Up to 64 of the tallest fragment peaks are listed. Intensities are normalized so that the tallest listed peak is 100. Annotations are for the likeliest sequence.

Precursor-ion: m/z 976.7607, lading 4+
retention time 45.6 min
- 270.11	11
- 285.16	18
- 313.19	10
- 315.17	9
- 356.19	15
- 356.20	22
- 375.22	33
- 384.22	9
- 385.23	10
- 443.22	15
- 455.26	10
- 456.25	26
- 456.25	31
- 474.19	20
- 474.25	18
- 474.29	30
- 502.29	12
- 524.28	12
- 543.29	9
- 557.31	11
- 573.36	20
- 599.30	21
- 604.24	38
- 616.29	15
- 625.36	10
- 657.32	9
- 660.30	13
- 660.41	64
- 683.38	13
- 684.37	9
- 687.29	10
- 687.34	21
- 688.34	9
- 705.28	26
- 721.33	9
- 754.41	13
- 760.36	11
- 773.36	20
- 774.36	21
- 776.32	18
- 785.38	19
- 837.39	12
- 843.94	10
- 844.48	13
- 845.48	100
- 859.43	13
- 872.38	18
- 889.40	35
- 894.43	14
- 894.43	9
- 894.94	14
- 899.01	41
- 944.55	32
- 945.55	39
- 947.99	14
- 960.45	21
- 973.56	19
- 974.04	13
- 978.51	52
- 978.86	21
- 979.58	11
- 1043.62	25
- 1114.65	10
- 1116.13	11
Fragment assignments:
int(SNL) 315.17
int(NLQ) 356.19
int(SNLQ) 443.22
int(PGTVT) 456.25
b5 604.24
y6 660.41
b6 705.28
b7 776.32
y8 845.48
b8-NH3 872.38
b8 889.40
y18 2+ 899.01
y9 944.55
b9 960.45
y10 1043.62
y11 1114.65
y22 2+ 1116.13
Ranked matches:
* NENM[+15.9949]VTALADGVSNLQISSFPGTVTLNAVVGQPFGVLK (good, 90%)
Explained intensity: 40%
Bonds covered: 12 of 37
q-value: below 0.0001
Measured neutral mass: 3903.014 Da
Order taken from the database: N1-V5, D10-Q16, I17-F20, P21-N27, G31-Q32, P33-K38
Likely interfering peptide: AAVAAASYSNYQAIVVLDK (2+), giving b4 313.19, y3 375.22, b5 384.22, b6 455.26, y4 474.29

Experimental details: Sample source (organism): Flavobacterium sp. F52. Sample conditions: strain: DSM2064 (UW101); material: whole cells; medium: minimal A medium with glucose. Digestion protease: trypsin. The mass spectrometer used for acquisition was Orbitrap Fusion.